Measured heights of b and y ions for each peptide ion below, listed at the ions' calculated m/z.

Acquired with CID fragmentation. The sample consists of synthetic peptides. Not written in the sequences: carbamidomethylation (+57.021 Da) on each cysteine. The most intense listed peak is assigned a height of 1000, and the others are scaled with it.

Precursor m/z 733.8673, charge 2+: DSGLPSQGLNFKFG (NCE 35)
* 223.108;26 "y2"
* 260.088;49 "b3"
* 351.203;77 "y3"
* 373.172;138 "b4"
* 455.743;10 "y8++"
* 470.225;31 "b5"
* 498.271;67 "y4"
* 499.259;19 "y9++"
* 547.785;439 "y10++"
* 557.257;29 "b6"
* 604.327;76 "y11++"
* 612.314;127 "y5"
* 622.817;53 "b12++"
* 632.838;104 "y12++"
* 676.354;141 "y13++"
* 685.315;69 "b7"
* 696.351;397 "b13++"
* 725.398;108 "y6"
* 742.337;20 "b8"
* 782.420;110 "y7"
* 855.421;91 "b9"
* 910.478;42 "y8"
* 969.464;70 "b10"
* 997.510;43 "y9"
* 1094.563;1000 "y10"
* 1116.532;140 "b11"
* 1207.647;10 "y11"
* 1244.627;71 "b12"
* 1264.668;12 "y12"
* 1351.700;1 "y13"

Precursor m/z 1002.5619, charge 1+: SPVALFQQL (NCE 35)
* 284.160;15 "b3"
* 355.198;50 "b4"
* 388.219;34 "y3"
* 468.282;232 "b5"
* 535.287;79 "y4"
* 615.350;467 "b6"
* 648.372;102 "y5"
* 719.409;200 "y6"
* 743.409;551 "b7"
* 818.477;41 "y7"
* 871.467;1000 "b8"
* 915.530;14 "y8"

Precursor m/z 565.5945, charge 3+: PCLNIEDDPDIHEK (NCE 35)
* 207.111;18 "y3++"
* 258.091;80 "b2"
* 263.653;34 "y4++"
* 276.155;81 "y2"
* 321.166;38 "y5++"
* 369.693;1000 "y6++"
* 371.175;32 "b3"
* 413.214;160 "y3"
* 427.206;232 "y7++"
* 484.720;89 "y8++"
* 485.218;283 "b4"
* 526.298;83 "y4"
* 549.241;182 "y9++"
* 598.302;370 "b5"
* 605.783;27 "y10++"
* 641.325;73 "y5"
* 662.804;90 "y11++"
* 710.314;183 "b12++"
* 719.346;197 "y12++"
* 727.344;126 "b6"
* 738.378;396 "y6"
* 799.362;44 "y13++"
* 842.371;145 "b7"
* 853.405;102 "y7"
* 957.398;350 "b8"
* 968.432;189 "y8"
* 1097.475;22 "y9"
* 1169.478;29 "b10"
* 1282.562;18 "b11"

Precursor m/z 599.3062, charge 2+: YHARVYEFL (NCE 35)
* 279.170;88 "y2"
* 301.130;139 "b2"
* 314.172;2 "b5++"
* 372.167;62 "b3"
* 395.703;23 "b6++"
* 408.213;12 "y3"
* 449.245;5 "y7++"
* 460.225;157 "b7++"
* 517.775;172 "y8++"
* 528.268;48 "b4"
* 533.759;1000 "b8++"
* 571.276;73 "y4"
* 627.336;44 "b5"
* 670.345;4 "y5"
* 790.399;94 "b6"
* 826.446;68 "y6"
* 897.483;201 "y7"
* 919.442;238 "b7"
* 1034.542;4 "y8"
* 1066.510;56 "b8"

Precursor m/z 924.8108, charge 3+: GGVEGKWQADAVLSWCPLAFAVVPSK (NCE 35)
* 331.198;793 "y3"
* 343.161;24 "b4"
* 374.224;24 "y7++"
* 400.183;20 "b5"
* 430.266;527 "y4"
* 457.230;38 "b9++"
* 466.284;18 "y9++"
* 514.743;46 "b10++"
* 514.811;46 "y10++"
* 528.278;103 "b6"
* 529.334;115 "y5"
* 550.262;142 "b11++"
* 594.826;116 "y11++"
* 599.796;144 "b12++"
* 600.372;288 "y6"
* 656.338;193 "b13++"
* 687.866;107 "y12++"
* 699.854;160 "b14++"
* 714.357;52 "b7"
* 731.382;200 "y13++"
* 747.440;236 "y7"
* 792.894;380 "b15++"
* 818.477;231 "y8"
* 837.458;179 "y15++"
* 842.416;90 "b8"
* 872.909;713 "b16++"
* 872.976;713 "y16++"
* 913.453;247 "b9"
* 930.490;25 "y17++"
* 931.561;13 "y9"
* 966.008;64 "y18++"
* 977.978;93 "b18++"
* 1013.496;215 "b19++"
* 1028.480;1000 "b10"
* 1028.614;1000 "y10"
* 1087.030;153 "b20++"
* 1099.517;172 "b11"
* 1122.549;223 "b21++"
* 1123.077;223 "y20++"
* 1172.083;195 "b22++"
* 1187.125;77 "y21++"
* 1188.645;885 "y11"
* 1198.585;199 "b12"
* 1215.636;97 "y22++"
* 1270.144;17 "b24++"
* 1280.157;46 "y23++"
* 1311.669;146 "b13"
* 1313.660;108 "b25++"
* 1329.691;36 "y24++"
* 1374.724;231 "y12"
* 1398.701;86 "b14"
* 1461.756;156 "y13"
* 1574.840;50 "y14"
* 1584.781;46 "b15"
* 1673.908;6 "y15"
* 1859.972;4 "y17"
* 1931.010;4 "y18"

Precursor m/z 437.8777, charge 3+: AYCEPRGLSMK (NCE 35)
* 147.113;9 "y1"
* 183.096;3 "y3++"
* 235.108;104 "b2"
* 268.149;6 "y5++"
* 278.153;7 "y2"
* 346.200;8 "y6++"
* 365.185;8 "y3"
* 389.171;25 "b6++"
* 394.726;303 "y7++"
* 395.138;303 "b3"
* 459.247;104 "y8++"
* 474.224;6 "b8++"
* 478.269;5 "y4"
* 517.740;56 "b9++"
* 524.181;48 "b4"
* 535.291;21 "y5"
* 539.263;1000 "y9++"
* 583.260;23 "b10++"
* 620.794;85 "y10++"
* 621.234;66 "b5"
* 691.392;7 "y6"
* 777.335;6 "b6"
* 788.445;7 "y7"
* 947.440;1 "b8"
* 1034.472;2 "b9"

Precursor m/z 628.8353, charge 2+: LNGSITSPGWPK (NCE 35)
* 228.134;81 "b2"
* 244.166;508 "y2"
* 285.156;37 "b3"
* 336.179;13 "y6++"
* 372.188;85 "b4"
* 386.703;5 "y7++"
* 430.245;24 "y3"
* 443.245;8 "y8++"
* 485.272;111 "b5"
* 486.761;34 "y9++"
* 487.266;19 "y4"
* 515.272;45 "y10++"
* 572.293;86 "y11++"
* 584.319;455 "y5"
* 586.320;94 "b6"
* 671.351;418 "y6"
* 673.352;86 "b7"
* 770.404;12 "b8"
* 772.399;1000 "y7"
* 827.426;23 "b9"
* 885.483;287 "y8"
* 972.515;108 "y9"
* 1013.505;665 "b10"
* 1029.536;362 "y10"
* 1110.558;36 "b11"
* 1143.579;17 "y11"